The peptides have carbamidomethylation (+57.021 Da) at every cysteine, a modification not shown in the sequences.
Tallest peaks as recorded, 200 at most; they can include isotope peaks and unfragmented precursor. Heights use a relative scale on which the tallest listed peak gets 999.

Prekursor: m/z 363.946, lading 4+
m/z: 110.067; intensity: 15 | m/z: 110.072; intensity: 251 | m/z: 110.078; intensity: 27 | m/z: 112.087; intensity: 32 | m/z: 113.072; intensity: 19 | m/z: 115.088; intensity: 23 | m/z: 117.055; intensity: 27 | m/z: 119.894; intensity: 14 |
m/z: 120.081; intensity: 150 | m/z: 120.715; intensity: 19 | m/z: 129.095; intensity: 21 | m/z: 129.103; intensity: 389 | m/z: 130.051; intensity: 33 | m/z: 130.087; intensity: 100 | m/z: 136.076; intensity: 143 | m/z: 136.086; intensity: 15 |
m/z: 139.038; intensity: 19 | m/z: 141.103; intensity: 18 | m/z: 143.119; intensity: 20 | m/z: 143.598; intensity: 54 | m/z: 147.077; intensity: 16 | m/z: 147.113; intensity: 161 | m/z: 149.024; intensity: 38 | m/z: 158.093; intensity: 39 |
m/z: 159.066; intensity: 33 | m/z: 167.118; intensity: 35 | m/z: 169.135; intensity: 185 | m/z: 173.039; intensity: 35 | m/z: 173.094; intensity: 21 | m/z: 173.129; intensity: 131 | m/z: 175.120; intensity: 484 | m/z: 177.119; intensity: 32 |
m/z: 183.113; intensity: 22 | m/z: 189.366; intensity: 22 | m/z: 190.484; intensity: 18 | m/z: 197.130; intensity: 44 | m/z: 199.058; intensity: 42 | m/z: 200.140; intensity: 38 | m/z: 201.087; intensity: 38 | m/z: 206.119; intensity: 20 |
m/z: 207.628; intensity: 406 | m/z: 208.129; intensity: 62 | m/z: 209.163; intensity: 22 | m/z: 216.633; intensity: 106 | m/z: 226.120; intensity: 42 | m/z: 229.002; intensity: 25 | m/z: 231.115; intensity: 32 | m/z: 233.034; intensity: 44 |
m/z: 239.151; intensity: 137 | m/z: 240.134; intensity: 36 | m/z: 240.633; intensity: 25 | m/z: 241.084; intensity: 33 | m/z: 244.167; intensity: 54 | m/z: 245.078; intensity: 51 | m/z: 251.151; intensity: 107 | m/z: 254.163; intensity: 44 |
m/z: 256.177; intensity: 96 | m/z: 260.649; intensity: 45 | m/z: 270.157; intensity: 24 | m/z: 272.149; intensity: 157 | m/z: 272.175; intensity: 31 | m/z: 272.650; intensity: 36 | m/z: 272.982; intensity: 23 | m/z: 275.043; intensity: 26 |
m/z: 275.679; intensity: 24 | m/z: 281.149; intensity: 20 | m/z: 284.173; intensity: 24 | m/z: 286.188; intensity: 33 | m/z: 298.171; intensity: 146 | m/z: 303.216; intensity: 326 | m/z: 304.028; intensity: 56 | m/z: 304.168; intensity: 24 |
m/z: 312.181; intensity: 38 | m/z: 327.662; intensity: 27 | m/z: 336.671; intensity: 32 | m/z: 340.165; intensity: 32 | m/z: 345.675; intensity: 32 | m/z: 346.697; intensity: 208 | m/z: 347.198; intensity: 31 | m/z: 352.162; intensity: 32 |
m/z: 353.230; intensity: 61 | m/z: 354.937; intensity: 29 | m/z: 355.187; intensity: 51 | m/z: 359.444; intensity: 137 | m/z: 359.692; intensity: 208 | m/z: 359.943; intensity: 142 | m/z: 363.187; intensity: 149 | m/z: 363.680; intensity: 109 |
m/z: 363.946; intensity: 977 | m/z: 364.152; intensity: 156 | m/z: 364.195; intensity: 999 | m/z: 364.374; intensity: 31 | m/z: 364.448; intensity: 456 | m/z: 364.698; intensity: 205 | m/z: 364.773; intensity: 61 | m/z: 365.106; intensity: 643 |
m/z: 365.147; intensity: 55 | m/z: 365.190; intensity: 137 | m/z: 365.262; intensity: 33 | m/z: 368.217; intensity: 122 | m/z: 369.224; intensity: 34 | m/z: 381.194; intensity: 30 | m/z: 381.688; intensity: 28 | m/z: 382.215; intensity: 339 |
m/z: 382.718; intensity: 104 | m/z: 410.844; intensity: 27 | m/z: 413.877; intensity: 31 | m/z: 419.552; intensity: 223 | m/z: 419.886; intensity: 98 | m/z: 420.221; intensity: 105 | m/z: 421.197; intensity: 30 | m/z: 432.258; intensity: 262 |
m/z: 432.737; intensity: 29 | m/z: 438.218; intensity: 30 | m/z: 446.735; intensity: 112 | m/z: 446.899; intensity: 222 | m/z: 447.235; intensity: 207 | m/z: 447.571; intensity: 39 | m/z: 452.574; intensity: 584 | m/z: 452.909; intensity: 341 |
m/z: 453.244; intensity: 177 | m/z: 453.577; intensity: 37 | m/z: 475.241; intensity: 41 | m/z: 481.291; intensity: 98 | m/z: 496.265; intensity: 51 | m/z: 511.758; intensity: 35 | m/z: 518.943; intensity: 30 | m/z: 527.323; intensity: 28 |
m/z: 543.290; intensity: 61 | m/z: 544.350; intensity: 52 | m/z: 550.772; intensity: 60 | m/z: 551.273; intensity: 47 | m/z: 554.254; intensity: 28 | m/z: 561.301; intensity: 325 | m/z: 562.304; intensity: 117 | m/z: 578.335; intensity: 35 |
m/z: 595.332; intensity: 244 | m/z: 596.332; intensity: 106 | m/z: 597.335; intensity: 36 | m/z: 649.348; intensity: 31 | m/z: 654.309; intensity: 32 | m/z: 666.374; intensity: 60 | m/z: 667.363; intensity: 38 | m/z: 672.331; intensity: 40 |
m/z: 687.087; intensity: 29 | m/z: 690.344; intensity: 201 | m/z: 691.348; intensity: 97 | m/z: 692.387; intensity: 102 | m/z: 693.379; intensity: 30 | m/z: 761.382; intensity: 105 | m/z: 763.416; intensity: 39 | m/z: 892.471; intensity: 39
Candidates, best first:
- PVRPQNAEEEKR, probability 99%
PTMs: none; Molecular formula: C60H101N21O21; Theoretical neutral mass: 1451.7481 Da; Bond coverage: 10 of 11; From protein: Zinc transporter SLC39A7 (SLC39A7, Q92504); Species: Homo sapiens; Neutral mass: 1451.755 Da
Peak labels: {"112.087": "R-17 immonium", "143.598": "y_2-17(2+)", "158.093": "y_1-17", "169.135": "a_2", "173.094": "int AE-28", "175.120": "y_1", "177.119": "b_3(2+)", "197.130": "b_2", "201.087": "int AE", "207.628": "y_3-18(2+)", "208.129": "y_3-18(2+) isotope", "216.633": "y_3(2+)", "226.120": "int PQ", "254.163": "int RP", "256.177": "int VR", "272.149": "y_4-18(2+)", "272.650": "y_4-18(2+) isotope", "286.188": "y_2-17", "303.216": "y_2", "336.671": "y_5-18(2+)", "340.165": "int PQN", "345.675": "y_5(2+)", "346.697": "b_6(2+)", "347.198": "b_6(2+) isotope", "353.230": "b_3", "359.444": "precursor-18(4+)", "359.692": "precursor-17(4+)", "359.943": "precursor-17(4+) isotope", "363.946": "precursor(4+)", "364.195": "precursor(4+) isotope", "364.448": "precursor(4+) 2nd isotope", "364.698": "precursor(4+) 3rd isotope", "381.194": "y_6(2+)", "382.215": "b_7(2+)", "382.718": "b_7(2+) isotope", "419.552": "y_10(3+)", "419.886": "y_10(3+) isotope", "420.221": "y_10(3+) 2nd isotope", "432.258": "y_3", "438.218": "y_7(2+)", "446.735": "b_8(2+)", "452.574": "y_11(3+)", "452.909": "y_11(3+) isotope", "453.244": "y_11(3+) 2nd isotope", "453.577": "y_11(3+) 3rd isotope", "481.291": "int VRPQ", "496.265": "int RPQN", "543.290": "y_4-18", "550.772": "y_9(2+)", "551.273": "y_9(2+) isotope", "561.301": "y_4", "562.304": "y_4 isotope", "672.331": "y_5-18", "690.344": "y_5", "691.348": "y_5 isotope", "692.387": "b_6", "761.382": "y_6", "763.416": "b_7", "892.471": "b_8"}

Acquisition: Source species: Homo sapiens. Ion dissociation was performed by HCD.